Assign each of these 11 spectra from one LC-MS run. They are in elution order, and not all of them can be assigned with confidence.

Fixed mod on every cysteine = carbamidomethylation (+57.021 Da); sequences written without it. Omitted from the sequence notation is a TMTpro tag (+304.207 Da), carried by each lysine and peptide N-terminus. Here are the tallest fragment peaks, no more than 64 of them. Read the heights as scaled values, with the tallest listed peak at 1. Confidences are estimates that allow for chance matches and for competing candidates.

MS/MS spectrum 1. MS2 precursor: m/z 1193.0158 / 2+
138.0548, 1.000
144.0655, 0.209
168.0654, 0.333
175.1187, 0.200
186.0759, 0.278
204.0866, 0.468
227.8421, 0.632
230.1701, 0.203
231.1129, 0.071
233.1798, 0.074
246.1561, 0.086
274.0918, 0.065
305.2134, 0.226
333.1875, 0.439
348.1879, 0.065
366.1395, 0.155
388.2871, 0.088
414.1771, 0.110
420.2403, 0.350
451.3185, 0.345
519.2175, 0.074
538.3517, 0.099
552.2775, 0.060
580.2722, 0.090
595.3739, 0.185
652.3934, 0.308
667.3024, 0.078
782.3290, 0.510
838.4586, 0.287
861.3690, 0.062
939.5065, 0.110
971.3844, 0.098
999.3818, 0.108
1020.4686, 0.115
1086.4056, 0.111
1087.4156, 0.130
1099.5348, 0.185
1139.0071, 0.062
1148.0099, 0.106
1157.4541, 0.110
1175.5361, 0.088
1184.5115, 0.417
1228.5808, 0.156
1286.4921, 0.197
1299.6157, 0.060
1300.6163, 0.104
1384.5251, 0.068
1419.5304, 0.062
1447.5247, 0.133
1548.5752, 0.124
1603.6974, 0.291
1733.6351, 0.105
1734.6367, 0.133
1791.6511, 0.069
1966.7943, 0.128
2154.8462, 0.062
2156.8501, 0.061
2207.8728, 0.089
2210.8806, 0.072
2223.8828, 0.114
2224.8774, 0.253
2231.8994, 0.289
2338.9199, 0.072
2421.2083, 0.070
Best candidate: DCSN[+0.9840]GCSAECTGEGGSK - confident, 99%
What each peak is:
305.2134	tag ion
420.2403	b1
451.3185	y1
538.3517	y2
552.2775	a2
580.2722	b2
595.3739	y3
652.3934	y4
667.3024	b3
782.3290	b4
838.4586	y6
939.5065	y7
971.3844	a6
999.3818	b6
1086.4056	b7
1087.4156	b7 M+1
1099.5348	y8
1157.4541	b8
1184.5115	p-NH3++
1228.5808	y9
1286.4921	b9
1299.6157	y10
1603.6974	y13
1733.6351	b13
1734.6367	b13 M+1

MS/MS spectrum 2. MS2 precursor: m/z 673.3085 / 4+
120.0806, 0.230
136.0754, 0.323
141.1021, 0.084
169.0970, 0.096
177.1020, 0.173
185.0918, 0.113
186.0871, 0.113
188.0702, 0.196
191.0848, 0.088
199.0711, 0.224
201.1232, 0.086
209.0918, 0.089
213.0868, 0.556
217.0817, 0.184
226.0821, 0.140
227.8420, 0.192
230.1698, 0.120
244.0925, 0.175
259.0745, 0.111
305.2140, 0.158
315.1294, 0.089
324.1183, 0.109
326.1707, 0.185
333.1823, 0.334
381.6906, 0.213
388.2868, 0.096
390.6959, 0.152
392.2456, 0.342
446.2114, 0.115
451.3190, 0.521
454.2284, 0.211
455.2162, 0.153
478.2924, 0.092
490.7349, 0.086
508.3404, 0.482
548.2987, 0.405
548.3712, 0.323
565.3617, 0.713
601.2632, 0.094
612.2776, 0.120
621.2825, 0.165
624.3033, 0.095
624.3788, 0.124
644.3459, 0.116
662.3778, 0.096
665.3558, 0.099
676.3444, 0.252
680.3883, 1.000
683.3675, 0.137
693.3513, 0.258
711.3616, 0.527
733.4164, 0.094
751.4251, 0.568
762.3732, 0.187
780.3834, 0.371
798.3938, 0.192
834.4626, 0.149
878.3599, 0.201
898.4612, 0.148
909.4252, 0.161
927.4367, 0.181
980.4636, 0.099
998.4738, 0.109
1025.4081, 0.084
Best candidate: SSSY[+79.9663]SEANEPDLQM[+15.9949]AN[+0.9840]GGK - tentative, 60%
What each peak is:
136.0754	immonium Y
244.0925	int AN[+0.9840]G
305.2140	tag ion
315.1294	int EAN
326.1707	int PDL
392.2456	b1
451.3190	y1
454.2284	int PDLQ
455.2162	int EPDL
508.3404	y2
548.2987	b3-H2O
565.3617	y3
601.2632	int PDLQM[+15.9949]
644.3459	y10-CH4SO++
662.3778	y4-H2O
676.3444	y10++
680.3883	y4
751.4251	y5
834.4626	y6-CH4SO
878.3599	b5-H2O
898.4612	y6
1025.4081	b6

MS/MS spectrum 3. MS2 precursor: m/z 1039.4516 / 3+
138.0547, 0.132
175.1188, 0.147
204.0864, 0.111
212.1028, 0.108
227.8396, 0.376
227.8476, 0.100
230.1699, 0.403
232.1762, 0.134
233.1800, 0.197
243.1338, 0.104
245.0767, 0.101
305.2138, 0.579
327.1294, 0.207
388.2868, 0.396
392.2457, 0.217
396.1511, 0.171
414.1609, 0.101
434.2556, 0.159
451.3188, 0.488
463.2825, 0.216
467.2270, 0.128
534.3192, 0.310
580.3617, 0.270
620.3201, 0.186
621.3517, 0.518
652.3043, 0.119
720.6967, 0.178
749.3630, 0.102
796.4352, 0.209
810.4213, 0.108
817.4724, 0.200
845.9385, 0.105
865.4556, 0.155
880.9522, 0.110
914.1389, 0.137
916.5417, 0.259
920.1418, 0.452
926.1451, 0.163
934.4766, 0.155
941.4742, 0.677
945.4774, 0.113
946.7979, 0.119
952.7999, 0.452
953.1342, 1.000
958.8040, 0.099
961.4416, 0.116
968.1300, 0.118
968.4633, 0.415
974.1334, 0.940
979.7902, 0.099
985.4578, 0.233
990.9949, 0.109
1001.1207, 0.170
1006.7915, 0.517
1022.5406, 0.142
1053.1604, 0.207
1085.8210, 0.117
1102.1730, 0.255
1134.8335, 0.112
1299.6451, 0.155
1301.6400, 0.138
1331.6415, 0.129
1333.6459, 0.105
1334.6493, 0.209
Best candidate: SAASPVVSSM[+15.9949]PERAS[+79.9663]ES[+79.9663]S[+79.9663]SEEK - leaning, 75%; SAASPVVS[+79.9663]SM[+15.9949]PERASES[+79.9663]S[+79.9663]SEEK - doubtful, 5%; SAASPVVSS[+79.9663]M[+15.9949]PERASES[+79.9663]S[+79.9663]SEEK - doubtful, 5%
What each peak is (top candidate):
305.2138	tag ion
392.2457	b1
451.3188	y1
463.2825	b2
534.3192	b3
580.3617	y2
621.3517	b4
796.4352	y4
810.4213	b13++
817.4724	b6
845.9385	b14++
865.4556	y5-H3PO4
916.5417	b7
1006.7915	p-H3PO4+++

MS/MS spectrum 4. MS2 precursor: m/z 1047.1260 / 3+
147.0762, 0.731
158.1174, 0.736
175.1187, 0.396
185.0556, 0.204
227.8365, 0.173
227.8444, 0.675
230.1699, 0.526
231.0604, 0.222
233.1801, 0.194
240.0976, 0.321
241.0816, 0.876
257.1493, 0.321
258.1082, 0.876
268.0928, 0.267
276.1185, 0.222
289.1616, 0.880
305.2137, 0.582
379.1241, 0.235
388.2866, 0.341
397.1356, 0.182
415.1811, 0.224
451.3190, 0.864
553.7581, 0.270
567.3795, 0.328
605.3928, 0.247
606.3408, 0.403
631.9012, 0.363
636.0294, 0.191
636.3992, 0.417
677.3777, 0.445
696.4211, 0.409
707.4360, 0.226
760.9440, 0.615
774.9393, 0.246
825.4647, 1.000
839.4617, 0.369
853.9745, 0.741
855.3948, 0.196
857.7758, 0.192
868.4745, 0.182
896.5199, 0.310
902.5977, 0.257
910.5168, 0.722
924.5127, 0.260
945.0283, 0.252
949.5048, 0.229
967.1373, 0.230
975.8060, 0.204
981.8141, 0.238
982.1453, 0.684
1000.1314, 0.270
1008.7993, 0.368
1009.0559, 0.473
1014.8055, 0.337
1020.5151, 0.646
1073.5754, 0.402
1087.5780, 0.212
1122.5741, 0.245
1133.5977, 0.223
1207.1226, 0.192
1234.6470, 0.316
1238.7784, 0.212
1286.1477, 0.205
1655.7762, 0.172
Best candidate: SVDALDDLTPPS[+79.9663]T[+79.9663]AESGSRSPTSN[+0.9840]GGR - tentative, 55%
What each peak is:
175.1187	y1
289.1616	y3
305.2137	tag ion
606.3408	b3
677.3777	b4
1020.5151	b7
1133.5977	b8
1234.6470	b9

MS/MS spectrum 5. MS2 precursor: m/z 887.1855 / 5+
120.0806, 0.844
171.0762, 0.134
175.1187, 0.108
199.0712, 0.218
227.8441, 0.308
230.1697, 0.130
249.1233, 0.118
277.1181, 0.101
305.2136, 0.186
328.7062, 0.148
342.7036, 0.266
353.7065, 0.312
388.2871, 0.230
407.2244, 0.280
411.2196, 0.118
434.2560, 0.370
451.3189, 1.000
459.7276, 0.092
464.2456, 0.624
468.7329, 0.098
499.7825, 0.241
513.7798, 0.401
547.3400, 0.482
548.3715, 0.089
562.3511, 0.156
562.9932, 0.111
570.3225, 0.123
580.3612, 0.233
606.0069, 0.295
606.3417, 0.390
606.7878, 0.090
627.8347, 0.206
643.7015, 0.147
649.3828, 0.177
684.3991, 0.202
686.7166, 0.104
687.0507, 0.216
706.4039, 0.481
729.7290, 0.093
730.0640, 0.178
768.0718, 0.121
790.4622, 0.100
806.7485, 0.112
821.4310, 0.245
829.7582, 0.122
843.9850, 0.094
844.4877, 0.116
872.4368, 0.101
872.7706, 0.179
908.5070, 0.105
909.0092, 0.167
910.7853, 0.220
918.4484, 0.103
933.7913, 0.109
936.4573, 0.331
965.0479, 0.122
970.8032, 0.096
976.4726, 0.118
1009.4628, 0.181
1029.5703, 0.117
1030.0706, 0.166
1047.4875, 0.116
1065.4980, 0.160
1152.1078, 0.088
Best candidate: ELHENVLDKELEENDS[+79.9663]ENS[+79.9663]EFEDDGS[+79.9663]EK - fairly confident, 90%
What each peak is:
120.0806	immonium F
249.1233	int EF-CO
277.1181	int EF
305.2136	tag ion
342.7036	b3++
353.7065	y4-H3PO4++
407.2244	b4++
411.2196	y5-H3PO4++
434.2560	b1
451.3189	y1
464.2456	b5++
468.7329	y6-H3PO4++
513.7798	b6++
547.3400	b2
562.3511	y2-H2O
562.9932	b9+++
570.3225	b7++
580.3612	y2
606.0069	b10+++
606.3417	b10+++ M+1
606.7878	y8-H3PO4++
627.8347	b8++
643.7015	b11+++
649.3828	y3-H3PO4
684.3991	b3
686.7166	b12+++
687.0507	b12+++ M+1
706.4039	y4-H3PO4
729.7290	b13+++
730.0640	b13+++ M+1
790.4622	int LDKE
821.4310	y5-H3PO4
843.9850	b9++
844.4877	b9++ M+1
908.5070	b10++
909.0092	b10++ M+1
936.4573	y6-H3PO4
965.0479	b11++
1029.5703	b12++
1030.0706	b12++ M+1
1065.4980	y7-H3PO4

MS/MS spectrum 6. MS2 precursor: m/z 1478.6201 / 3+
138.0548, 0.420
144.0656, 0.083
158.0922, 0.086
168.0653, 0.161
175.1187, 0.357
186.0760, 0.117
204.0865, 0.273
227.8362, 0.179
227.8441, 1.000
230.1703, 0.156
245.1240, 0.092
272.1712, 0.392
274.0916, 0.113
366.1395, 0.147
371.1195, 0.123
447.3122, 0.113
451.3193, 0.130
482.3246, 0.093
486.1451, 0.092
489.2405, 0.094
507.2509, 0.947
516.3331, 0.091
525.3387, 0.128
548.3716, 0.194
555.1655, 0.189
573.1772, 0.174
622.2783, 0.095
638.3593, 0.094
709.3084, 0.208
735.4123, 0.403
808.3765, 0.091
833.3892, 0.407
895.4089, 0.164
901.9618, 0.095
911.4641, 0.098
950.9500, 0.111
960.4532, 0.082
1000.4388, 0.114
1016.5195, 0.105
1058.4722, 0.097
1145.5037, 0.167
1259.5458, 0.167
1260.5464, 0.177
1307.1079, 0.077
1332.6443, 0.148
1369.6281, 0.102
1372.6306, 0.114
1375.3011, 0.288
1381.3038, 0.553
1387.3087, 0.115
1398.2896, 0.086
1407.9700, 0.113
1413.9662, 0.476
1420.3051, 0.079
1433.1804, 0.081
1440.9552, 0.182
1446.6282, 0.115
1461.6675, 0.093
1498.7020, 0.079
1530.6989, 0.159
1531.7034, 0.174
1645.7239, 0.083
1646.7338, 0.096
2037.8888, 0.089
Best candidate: KRSS[+79.9663]S[+79.9663]EDDDLDVES[+79.9663]DFDDASINSYSVSDGSTSR - tentative, 40%; KRS[+79.9663]SS[+79.9663]EDDDLDVES[+79.9663]DFDDASINSYSVSDGSTSR - doubtful, 15%
What each peak is (top candidate):
158.0922	y1-NH3
175.1187	y1
245.1240	y2-NH3
447.3122	b2++
489.2405	y5-H2O
507.2509	y5
525.3387	b4-H3PO4++
622.2783	y6
709.3084	y7
808.3765	y8
895.4089	y9
1058.4722	y10
1145.5037	y11
1259.5458	y12
1260.5464	y12 M+1
1372.6306	y13
1530.6989	y15
1531.7034	y15 M+1
1645.7239	y16
1646.7338	y16 M+1

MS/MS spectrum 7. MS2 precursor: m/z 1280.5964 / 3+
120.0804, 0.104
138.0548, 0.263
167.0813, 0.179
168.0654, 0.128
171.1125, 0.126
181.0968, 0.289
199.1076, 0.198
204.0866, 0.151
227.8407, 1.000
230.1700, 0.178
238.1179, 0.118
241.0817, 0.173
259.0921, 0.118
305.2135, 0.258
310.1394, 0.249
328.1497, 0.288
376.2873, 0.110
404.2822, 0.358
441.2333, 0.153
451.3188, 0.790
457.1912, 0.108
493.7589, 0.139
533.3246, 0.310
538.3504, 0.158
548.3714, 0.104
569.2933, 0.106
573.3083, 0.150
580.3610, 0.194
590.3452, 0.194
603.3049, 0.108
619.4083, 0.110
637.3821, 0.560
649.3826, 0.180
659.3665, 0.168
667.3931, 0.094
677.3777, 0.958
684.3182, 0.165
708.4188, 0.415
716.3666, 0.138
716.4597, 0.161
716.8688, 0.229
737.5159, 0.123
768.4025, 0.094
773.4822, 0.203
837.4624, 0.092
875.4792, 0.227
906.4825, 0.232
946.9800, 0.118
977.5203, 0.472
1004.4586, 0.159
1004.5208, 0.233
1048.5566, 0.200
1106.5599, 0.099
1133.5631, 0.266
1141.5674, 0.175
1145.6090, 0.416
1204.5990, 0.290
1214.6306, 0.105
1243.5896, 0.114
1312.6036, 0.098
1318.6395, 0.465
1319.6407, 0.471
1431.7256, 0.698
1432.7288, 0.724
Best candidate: VEGSPTEEANLPTELQDNSLS[+79.9663]PAAS[+79.9663]EAGEK with an M+1 precursor - fairly confident, 90%; VEGSPTEEANLPTELQDNS[+79.9663]LSPAAS[+79.9663]EAGEK with an M+1 precursor - doubtful, 5%
What each peak is (top candidate):
171.1125	int PT-CO
181.0968	int PT-H2O
199.1076	int PT
241.0817	int EE-H2O
259.0921	int EE
305.2135	tag ion
310.1394	int PTE-H2O
328.1497	int PTE
376.2873	a1
404.2822	b1
441.2333	int LPTE
451.3188	y1
457.1912	int PTEE
533.3246	b2
569.2933	int PTELQ
573.3083	y9-H3PO4++
580.3610	y2
590.3452	b3
637.3821	y3
649.3826	a4
659.3665	b4-H2O
677.3777	b4
684.3182	int PTELQD
708.4188	y4
837.4624	y5
875.4792	b6
906.4825	y6-H3PO4
977.5203	y7-H3PO4
1004.4586	y6
1004.5208	b7
1048.5566	y8-H3PO4
1133.5631	b8
1145.6090	y9-H3PO4
1204.5990	b9
1243.5896	y9
1312.6036	y10-H3PO4
1318.6395	b10
1319.6407	b10 M+1
1431.7256	b11
1432.7288	b11 M+1

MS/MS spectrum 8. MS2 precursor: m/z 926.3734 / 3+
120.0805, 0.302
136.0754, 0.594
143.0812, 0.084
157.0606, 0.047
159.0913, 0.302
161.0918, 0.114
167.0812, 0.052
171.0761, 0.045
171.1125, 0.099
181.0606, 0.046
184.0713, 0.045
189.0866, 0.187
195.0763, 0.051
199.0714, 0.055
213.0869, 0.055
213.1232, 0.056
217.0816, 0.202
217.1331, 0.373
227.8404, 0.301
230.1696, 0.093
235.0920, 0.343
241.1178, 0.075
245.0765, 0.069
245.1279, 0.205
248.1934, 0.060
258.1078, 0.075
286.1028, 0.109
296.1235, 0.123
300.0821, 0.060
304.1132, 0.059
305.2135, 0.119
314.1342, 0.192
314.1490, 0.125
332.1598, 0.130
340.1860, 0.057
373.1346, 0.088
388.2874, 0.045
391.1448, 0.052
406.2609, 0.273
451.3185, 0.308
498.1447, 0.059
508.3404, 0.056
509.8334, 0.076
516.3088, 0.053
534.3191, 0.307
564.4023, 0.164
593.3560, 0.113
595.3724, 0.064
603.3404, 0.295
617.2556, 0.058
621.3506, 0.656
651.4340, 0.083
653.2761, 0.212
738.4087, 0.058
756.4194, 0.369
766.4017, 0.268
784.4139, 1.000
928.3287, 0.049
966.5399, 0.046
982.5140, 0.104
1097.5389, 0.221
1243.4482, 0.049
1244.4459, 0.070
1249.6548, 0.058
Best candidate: TQSYPTDWSDDES[+79.9663]NNPFSSTD - tentative, 45%; TQSYPTDWS[+79.9663]DDESNNPFSSTD - tentative, 40%
What each peak is (top candidate):
120.0805	immonium F
136.0754	immonium Y
159.0913	immonium W
161.0918	int ST-CO
171.0761	int ST-H2O
189.0866	int ST
217.0816	y2-H2O
217.1331	int PF-CO
235.0920	y2
245.0765	int DE
245.1279	int PF
296.1235	int PTD-H2O
304.1132	y3-H2O
305.2135	tag ion
314.1342	int PTD
314.1490	int PFS-H2O
332.1598	int PFS
391.1448	y4-H2O
406.2609	b1
516.3088	b2-H2O
534.3191	b2
593.3560	a3
603.3404	b3-H2O
621.3506	b3
653.2761	y6
756.4194	a4
766.4017	b4-H2O
784.4139	b4
982.5140	b6
1097.5389	b7

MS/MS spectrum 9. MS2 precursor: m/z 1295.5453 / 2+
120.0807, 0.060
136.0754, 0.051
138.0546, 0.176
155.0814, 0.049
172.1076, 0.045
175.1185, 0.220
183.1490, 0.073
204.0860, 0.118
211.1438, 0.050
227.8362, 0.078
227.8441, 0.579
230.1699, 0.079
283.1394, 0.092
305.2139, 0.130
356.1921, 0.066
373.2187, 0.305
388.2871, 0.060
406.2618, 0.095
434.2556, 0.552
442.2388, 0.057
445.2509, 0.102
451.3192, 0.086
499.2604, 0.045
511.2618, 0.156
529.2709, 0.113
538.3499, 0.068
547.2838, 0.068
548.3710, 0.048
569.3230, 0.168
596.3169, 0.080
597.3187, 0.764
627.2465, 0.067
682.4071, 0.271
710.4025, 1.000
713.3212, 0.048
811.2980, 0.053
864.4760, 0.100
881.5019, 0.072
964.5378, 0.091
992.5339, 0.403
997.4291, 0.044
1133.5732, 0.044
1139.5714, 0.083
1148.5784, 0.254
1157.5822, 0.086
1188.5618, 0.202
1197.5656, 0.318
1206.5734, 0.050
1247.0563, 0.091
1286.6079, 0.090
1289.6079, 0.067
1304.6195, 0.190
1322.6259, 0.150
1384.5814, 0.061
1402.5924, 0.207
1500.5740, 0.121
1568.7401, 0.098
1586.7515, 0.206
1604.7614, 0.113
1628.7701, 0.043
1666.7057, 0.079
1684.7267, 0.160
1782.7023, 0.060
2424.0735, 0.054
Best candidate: EYIPGQPPLSQS[+79.9663]S[+79.9663]DSS[+79.9663]PTR - tentative, 45%; EYIPGQPPLS[+79.9663]QSS[+79.9663]DSS[+79.9663]PTR - tentative, 40%
What each peak is (top candidate):
136.0754	immonium Y
155.0814	int PG
175.1185	y1
183.1490	int IP-CO
211.1438	int IP
283.1394	int PGQ
305.2139	tag ion
356.1921	y3-NH3
373.2187	y3
406.2618	a1
434.2556	b1
442.2388	y4-H3PO4
529.2709	y5-H3PO4
569.3230	a2
597.3187	b2
627.2465	y5
682.4071	a3
710.4025	b3
811.2980	y7-H3PO4
864.4760	b5
964.5378	a6
992.5339	b6
1500.5740	y13-H3PO4
1782.7023	y16-H3PO4

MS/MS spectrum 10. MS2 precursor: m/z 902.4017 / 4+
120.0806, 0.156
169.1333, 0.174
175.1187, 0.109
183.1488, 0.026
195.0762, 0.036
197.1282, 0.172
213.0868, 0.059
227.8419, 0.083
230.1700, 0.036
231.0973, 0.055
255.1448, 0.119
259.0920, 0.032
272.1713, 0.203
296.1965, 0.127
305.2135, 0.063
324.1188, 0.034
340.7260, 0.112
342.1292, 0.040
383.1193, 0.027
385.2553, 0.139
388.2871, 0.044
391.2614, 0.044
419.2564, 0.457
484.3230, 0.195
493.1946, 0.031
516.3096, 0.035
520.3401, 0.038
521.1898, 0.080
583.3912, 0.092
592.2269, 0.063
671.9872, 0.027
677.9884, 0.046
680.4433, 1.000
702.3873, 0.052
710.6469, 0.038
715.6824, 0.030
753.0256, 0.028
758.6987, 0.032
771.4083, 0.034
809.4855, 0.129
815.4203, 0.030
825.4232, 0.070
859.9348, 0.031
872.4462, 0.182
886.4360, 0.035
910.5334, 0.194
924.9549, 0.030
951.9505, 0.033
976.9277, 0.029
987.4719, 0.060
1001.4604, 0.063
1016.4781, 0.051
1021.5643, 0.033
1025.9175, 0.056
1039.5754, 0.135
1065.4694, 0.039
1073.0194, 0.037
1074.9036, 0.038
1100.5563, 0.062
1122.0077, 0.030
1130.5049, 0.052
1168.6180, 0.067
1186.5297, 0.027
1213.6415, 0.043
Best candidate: NPWS[+79.9663]DDESKS[+79.9663]ES[+79.9663]DLEETEPVVIPR - leaning, 75%; NPWS[+79.9663]DDES[+79.9663]KSES[+79.9663]DLEETEPVVIPR - doubtful, 10%; NPWS[+79.9663]DDES[+79.9663]KS[+79.9663]ESDLEETEPVVIPR - doubtful, 10%
What each peak is (top candidate):
169.1333	int PV-CO
175.1187	y1
197.1282	int PV
213.0868	int ET-H2O
231.0973	int ET
255.1448	y2-NH3
259.0920	int EE
272.1713	y2
296.1965	int PVV
305.2135	tag ion
340.7260	y6++
385.2553	y3
391.2614	a1
419.2564	b1
484.3230	y4
516.3096	b2
520.3401	int SK
583.3912	y5
680.4433	y6
702.3873	b3
771.4083	b4-H3PO4
809.4855	y7
825.4232	b9-H3PO4++
886.4360	b5-H3PO4
910.5334	y8
1001.4604	b6-H3PO4
1021.5643	y9-H2O
1039.5754	y9
1130.5049	b7-H3PO4
1168.6180	y10

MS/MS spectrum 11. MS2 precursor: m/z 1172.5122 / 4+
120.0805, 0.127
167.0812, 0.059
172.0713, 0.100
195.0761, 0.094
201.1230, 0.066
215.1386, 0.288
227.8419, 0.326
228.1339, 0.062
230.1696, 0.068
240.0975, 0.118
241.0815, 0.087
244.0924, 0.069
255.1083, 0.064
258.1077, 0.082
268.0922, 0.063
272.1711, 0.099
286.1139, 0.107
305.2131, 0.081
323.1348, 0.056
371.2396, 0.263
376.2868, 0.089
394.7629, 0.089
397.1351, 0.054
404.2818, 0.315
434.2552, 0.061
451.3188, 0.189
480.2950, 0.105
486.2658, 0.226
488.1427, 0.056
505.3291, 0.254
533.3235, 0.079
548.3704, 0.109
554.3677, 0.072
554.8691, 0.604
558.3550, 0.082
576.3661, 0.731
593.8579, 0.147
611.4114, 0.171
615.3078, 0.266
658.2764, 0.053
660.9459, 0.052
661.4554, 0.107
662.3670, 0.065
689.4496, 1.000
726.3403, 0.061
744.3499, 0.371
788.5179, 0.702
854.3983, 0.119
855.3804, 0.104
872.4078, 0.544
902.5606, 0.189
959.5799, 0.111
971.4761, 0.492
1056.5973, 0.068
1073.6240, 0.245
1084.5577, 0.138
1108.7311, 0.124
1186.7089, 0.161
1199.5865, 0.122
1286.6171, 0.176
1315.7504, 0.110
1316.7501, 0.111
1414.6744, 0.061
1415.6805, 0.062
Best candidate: VTALVNGNIEQM[+15.9949]GN[+0.9840]GFQDLQDDS[+79.9663]S[+79.9663]EEQSDIVQEEDRPV - leaning, 70%; VTALVNGNIEQM[+15.9949]GNGFQDLQDDS[+79.9663]S[+79.9663]EEQSDIVQEEDRPV with an M+1 precursor - doubtful, 10%
What each peak is (top candidate):
120.0805	immonium F
172.0713	int NG
215.1386	y2
228.1339	int NI
240.0975	int EQ-H2O
244.0924	int QD
258.1077	int EQ
286.1139	int NGN
305.2131	tag ion
371.2396	y3
376.2868	a1
404.2818	b1
486.2658	y4
505.3291	b2
548.3704	a3
558.3550	b3-H2O
576.3661	b3
615.3078	y5
661.4554	a4
689.4496	b4
726.3403	y6-H2O
744.3499	y6
788.5179	b5
854.3983	y7-H2O
855.3804	y7-NH3
872.4078	y7
902.5606	b6
959.5799	b7
971.4761	y8
1056.5973	b8-NH3
1073.6240	b8
1084.5577	y9
1186.7089	b9
1199.5865	y10
1286.6171	y11
1315.7504	b10
1316.7501	b10 M+1
1414.6744	y12
1415.6805	y12 M+1

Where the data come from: Sampled organism(s): Homo sapiens. Proteins were proteolysed with trypsin. The fragments were produced by HCD.